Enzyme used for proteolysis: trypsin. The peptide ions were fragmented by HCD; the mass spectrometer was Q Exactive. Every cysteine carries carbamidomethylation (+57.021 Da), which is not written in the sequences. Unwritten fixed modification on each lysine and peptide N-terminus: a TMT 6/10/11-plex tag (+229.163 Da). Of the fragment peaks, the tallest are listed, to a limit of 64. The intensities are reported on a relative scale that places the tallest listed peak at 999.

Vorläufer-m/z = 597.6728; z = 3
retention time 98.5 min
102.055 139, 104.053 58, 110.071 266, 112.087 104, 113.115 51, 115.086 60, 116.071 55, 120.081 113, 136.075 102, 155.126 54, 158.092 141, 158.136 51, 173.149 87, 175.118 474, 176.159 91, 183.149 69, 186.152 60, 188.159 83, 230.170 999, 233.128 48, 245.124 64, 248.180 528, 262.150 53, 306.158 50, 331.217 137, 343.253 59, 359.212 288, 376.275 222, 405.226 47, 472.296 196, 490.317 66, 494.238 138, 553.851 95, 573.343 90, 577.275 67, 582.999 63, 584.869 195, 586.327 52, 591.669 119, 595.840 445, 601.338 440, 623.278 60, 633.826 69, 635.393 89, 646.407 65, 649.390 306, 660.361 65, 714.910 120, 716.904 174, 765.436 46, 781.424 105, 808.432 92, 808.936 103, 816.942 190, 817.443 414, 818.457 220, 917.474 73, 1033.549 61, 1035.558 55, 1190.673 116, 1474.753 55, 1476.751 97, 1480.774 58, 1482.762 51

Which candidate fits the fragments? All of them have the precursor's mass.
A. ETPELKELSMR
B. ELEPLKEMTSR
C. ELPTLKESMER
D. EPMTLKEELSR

Candidate B. Matched b and y ions per candidate: 5 for A, 15 for B, 7 for C and 6 for D.

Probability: 0.99
Fragment matches: 102.06 [E immonium], 104.05 [M immonium], 112.09 [R-NH3 immonium], 158.09 [y1-NH3], 175.12 [y1], 230.17 [intact tag], 245.12 [y2-NH3], 262.15 [y2], 331.22 [a1], 359.21 [b1], 472.30 [b2], 494.24 [y4], 573.34 [a3], 584.87 [b6++], 591.67 [precursor-H2O+++], 595.84 [y8++], 601.34 [b3], 623.28 [y5], 649.39 [b7++], 660.36 [y9++], 714.91 [b8++], 716.90 [y10++], 765.44 [b9++], 1190.67 [y8]